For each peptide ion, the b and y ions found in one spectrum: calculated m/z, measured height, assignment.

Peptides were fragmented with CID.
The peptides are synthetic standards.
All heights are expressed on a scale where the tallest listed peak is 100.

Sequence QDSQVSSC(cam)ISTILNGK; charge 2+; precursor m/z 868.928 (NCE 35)
<peaks>
318.177 ... 12 y3+
331.125 ... 29 b3+
423.258 ... 6 y8++
431.261 ... 2 y4+
459.183 ... 10 b4+
503.273 ... 11 y9++
544.345 ... 22 y5+
558.252 ... 13 b5+
590.306 ... 8 y11++
645.284 ... 7 b6+
645.393 ... 7 y6+
732.316 ... 72 b7+
732.425 ... 72 y7+
747.385 ... 30 y14++
804.898 ... 70 y15++
845.509 ... 38 y8+
892.346 ... 4 b8+
1005.431 ... 1 b9+
1005.540 ... 1 y9+
1092.463 ... 15 b10+
1092.572 ... 15 y10+
1179.604 ... 11 y11+
1193.510 ... 100 b11+
1278.672 ... 12 y12+
1406.731 ... 6 y13+
1419.678 ... 3 b13+
1493.763 ... 6 y14+
1533.721 ... 2 b14+
1590.743 ... 14 b15+
1608.790 ... 3 y15+
</peaks>

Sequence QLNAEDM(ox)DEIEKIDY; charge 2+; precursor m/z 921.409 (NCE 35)
<peaks>
297.108 ... 10 y2+
356.193 ... 2 b3+
410.192 ... 16 y3+
427.230 ... 2 b4+
455.232 ... 1 y7++
538.287 ... 27 y4+
556.273 ... 8 b5+
586.263 ... 2 y9++
643.776 ... 3 y10++
667.330 ... 39 y5+
671.299 ... 9 b6+
708.298 ... 16 y11++
716.817 ... 8 b12++
743.816 ... 9 y12++
773.359 ... 43 b13++
780.414 ... 17 y6+
800.838 ... 7 y13++
818.335 ... 4 b7+
830.872 ... 100 b14++
857.380 ... 13 y14++
909.456 ... 11 y7+
933.362 ... 5 b8+
1024.483 ... 8 y8+
1062.404 ... 11 b9+
1171.519 ... 16 y9+
1175.489 ... 30 b10+
1286.546 ... 32 y10+
1304.531 ... 37 b11+
1415.588 ... 23 y11+
1432.626 ... 14 b12+
1486.625 ... 11 y12+
1545.710 ... 2 b13+
1600.668 ... 14 y13+
</peaks>

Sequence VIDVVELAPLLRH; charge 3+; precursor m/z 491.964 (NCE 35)
<peaks>
156.077 ... 5 y1+
213.135 ... 100 y3++
213.160 ... 100 b2+
312.178 ... 5 y2+
328.187 ... 33 b3+
425.262 ... 7 y3+
427.255 ... 17 b4+
474.785 ... 7 y8++
538.346 ... 3 y4+
635.399 ... 35 y5+
655.366 ... 5 b6+
659.908 ... 8 b12++
706.436 ... 7 y6+
768.450 ... 8 b7+
819.520 ... 2 y7+
839.487 ... 4 b8+
936.540 ... 1 b9+
948.562 ... 1 y8+
1047.631 ... 1 y9+
1049.624 ... 1 b10+
</peaks>

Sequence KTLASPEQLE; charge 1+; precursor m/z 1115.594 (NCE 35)
<peaks>
343.234 ... 1 b3+
389.203 ... 2 y3+
414.271 ... 1 b4+
501.303 ... 9 b5+
518.246 ... 1 y4+
598.356 ... 5 b6+
615.298 ... 42 y5+
702.330 ... 19 y6+
727.398 ... 15 b7+
773.368 ... 3 y7+
855.457 ... 19 b8+
886.452 ... 5 y8+
968.541 ... 100 b9+
987.499 ... 20 y9+
</peaks>

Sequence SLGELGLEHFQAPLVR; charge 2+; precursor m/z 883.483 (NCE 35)
<peaks>
258.145 ... 1 b3+
274.187 ... 1 y2+
387.187 ... 5 b4+
387.271 ... 5 y3+
484.277 ... 61 y8++
484.324 ... 61 y4+
500.271 ... 3 b5+
542.277 ... 2 b10++
548.799 ... 3 y9++
555.361 ... 44 y5+
557.293 ... 7 b6+
605.341 ... 4 y10++
606.306 ... 1 b11++
633.851 ... 36 y11++
670.377 ... 4 b7+
683.420 ... 50 y6+
690.351 ... 58 b13++
690.393 ... 58 y12++
746.893 ... 4 b14++
783.425 ... 67 y14++
796.428 ... 3 b15++
799.420 ... 10 b8+
830.488 ... 69 y7+
839.967 ... 9 y15++
936.479 ... 35 b9+
967.547 ... 100 y8+
1083.547 ... 33 b10+
1096.590 ... 77 y9+
1209.674 ... 17 y10+
1211.605 ... 36 b11+
1266.695 ... 50 y11+
1282.643 ... 51 b12+
1379.695 ... 12 b13+
1379.779 ... 12 y12+
1492.779 ... 4 b14+
1508.822 ... 1 y13+
1565.844 ... 3 y14+
1591.848 ... 16 b15+
1678.927 ... 1 y15+
</peaks>

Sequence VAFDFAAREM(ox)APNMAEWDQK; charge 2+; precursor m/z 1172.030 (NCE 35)
<peaks>
390.198 ... 4 y3+
433.208 ... 2 b4+
576.278 ... 34 y4+
580.277 ... 4 b5+
595.269 ... 2 y10++
613.287 ... 3 b11++
651.314 ... 4 b6+
705.320 ... 18 y5+
722.351 ... 7 b7+
776.357 ... 20 y6+
784.355 ... 8 b14++
811.359 ... 3 y13++
819.874 ... 4 b15++
846.877 ... 4 y14++
878.452 ... 28 b8+
884.395 ... 11 b16++
907.398 ... 16 y7+
955.930 ... 86 y16++
1007.495 ... 38 b9+
1013.443 ... 9 y17++
1021.441 ... 4 y8+
1034.948 ... 5 b18++
1086.978 ... 8 y18++
1118.494 ... 98 y9+
1122.496 ... 8 y19++
1154.530 ... 100 b10+
1189.531 ... 20 y10+
1225.567 ... 76 b11+
1322.620 ... 4 b12+
1336.566 ... 14 y11+
1436.663 ... 14 b13+
1465.609 ... 12 y12+
1567.703 ... 27 b14+
1621.710 ... 11 y13+
1638.740 ... 36 b15+
1692.747 ... 7 y14+
1763.784 ... 3 y15+
1767.783 ... 50 b16+
1910.852 ... 2 y16+
1953.862 ... 14 b17+
</peaks>

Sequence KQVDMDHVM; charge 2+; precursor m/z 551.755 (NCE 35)
<peaks>
236.132 ... 1 b4++
249.127 ... 14 y2+
251.110 ... 2 y4++
257.161 ... 3 b2+
356.229 ... 33 b3+
359.165 ... 1 b6++
374.144 ... 2 y6++
386.186 ... 10 y3+
427.695 ... 71 b7++
471.256 ... 14 b4+
477.229 ... 100 b8++
501.213 ... 9 y4+
602.297 ... 5 b5+
632.253 ... 19 y5+
717.324 ... 13 b6+
747.280 ... 27 y6+
846.348 ... 26 y7+
854.383 ... 33 b7+
953.451 ... 12 b8+
974.407 ... 30 y8+
</peaks>

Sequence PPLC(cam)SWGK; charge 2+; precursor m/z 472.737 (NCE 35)
<peaks>
147.113 ... 2 y1+
195.113 ... 2 b2+
204.134 ... 5 y2+
239.126 ... 1 y4++
308.197 ... 2 b3+
319.142 ... 1 y5++
375.684 ... 2 y6++
390.214 ... 4 y3+
424.210 ... 100 y7++
468.228 ... 1 b4+
477.246 ... 2 y4+
555.260 ... 3 b5+
637.276 ... 14 y5+
741.339 ... 5 b6+
750.360 ... 16 y6+
798.360 ... 9 b7+
847.413 ... 57 y7+
</peaks>

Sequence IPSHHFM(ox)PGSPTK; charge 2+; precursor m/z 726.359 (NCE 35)
<peaks>
211.144 ... 1 b2+
248.160 ... 1 y2+
293.663 ... 1 y6++
298.176 ... 2 b3+
345.213 ... 31 y3+
360.185 ... 1 b6++
367.181 ... 1 y7++
432.245 ... 11 y4+
435.235 ... 15 b4+
440.715 ... 3 y8++
482.229 ... 1 b8++
489.267 ... 5 y5+
509.245 ... 21 y9++
554.256 ... 8 b10++
572.294 ... 25 b5+
577.774 ... 82 y10++
586.320 ... 100 y6+
602.782 ... 2 b11++
621.290 ... 66 y11++
653.306 ... 19 b12++
669.817 ... 84 y12++
719.362 ... 16 b6+
733.355 ... 7 y7+
866.398 ... 72 b7+
880.423 ... 48 y8+
963.451 ... 2 b8+
1017.482 ... 59 y9+
1020.472 ... 6 b9+
1107.504 ... 29 b10+
1154.541 ... 8 y10+
1204.557 ... 1 b11+
1241.573 ... 17 y11+
1305.604 ... 3 b12+
1338.626 ... 1 y12+
</peaks>

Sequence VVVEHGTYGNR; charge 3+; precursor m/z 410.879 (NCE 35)
<peaks>
173.595 ... 1 y3++
175.119 ... 1 y1+
199.144 ... 40 b2+
282.661 ... 1 b5++
289.162 ... 1 y2+
298.213 ... 1 b3+
305.651 ... 1 y5++
346.183 ... 4 y3+
361.695 ... 2 b7++
402.691 ... 11 y7++
427.255 ... 1 b4+
443.227 ... 1 b8++
516.747 ... 100 y9++
564.314 ... 1 b5+
566.281 ... 29 y10++
610.294 ... 1 y5+
621.336 ... 1 b6+
667.316 ... 3 y6+
722.383 ... 1 b7+
804.375 ... 1 y7+
885.446 ... 1 b8+
933.417 ... 1 y8+
</peaks>

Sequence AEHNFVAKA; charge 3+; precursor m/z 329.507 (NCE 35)
<peaks>
145.097 ... 1 y3++
194.631 ... 4 y4++
201.087 ... 4 b2+
218.150 ... 2 y2+
226.598 ... 3 b4++
268.166 ... 6 y5++
289.187 ... 100 y3+
300.132 ... 20 b5++
338.146 ... 2 b3+
349.666 ... 20 b6++
385.185 ... 1 b7++
388.255 ... 31 y4+
393.716 ... 17 y7++
449.233 ... 8 b8++
452.189 ... 4 b4+
458.238 ... 23 y8++
535.324 ... 1 y5+
599.257 ... 10 b5+
649.367 ... 1 y6+
698.326 ... 1 b6+
769.363 ... 1 b7+
</peaks>

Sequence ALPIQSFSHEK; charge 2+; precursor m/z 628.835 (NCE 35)
<peaks>
185.128 ... 1 b2+
276.155 ... 1 y2+
282.181 ... 1 b3+
324.161 ... 1 y5++
395.265 ... 1 b4+
413.214 ... 1 y3+
488.248 ... 1 y8++
491.261 ... 1 b9++
500.246 ... 4 y4+
523.324 ... 2 b5+
536.775 ... 100 y9++
593.317 ... 2 y10++
610.356 ... 11 b6+
647.315 ... 1 y5+
734.347 ... 4 y6+
757.424 ... 1 b7+
844.456 ... 1 b8+
862.405 ... 6 y7+
975.489 ... 1 y8+
981.515 ... 1 b9+
1072.542 ... 7 y9+
1110.558 ... 2 b10+
</peaks>

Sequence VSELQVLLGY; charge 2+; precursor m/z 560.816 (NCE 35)
<peaks>
182.081 ... 15 y1+
187.108 ... 4 b2+
239.103 ... 24 y2+
316.150 ... 1 b3+
352.187 ... 26 y3+
429.234 ... 25 b4+
465.271 ... 100 y4+
656.361 ... 88 b6+
692.398 ... 4 y6+
769.445 ... 19 b7+
882.529 ... 43 b8+
939.551 ... 21 b9+
</peaks>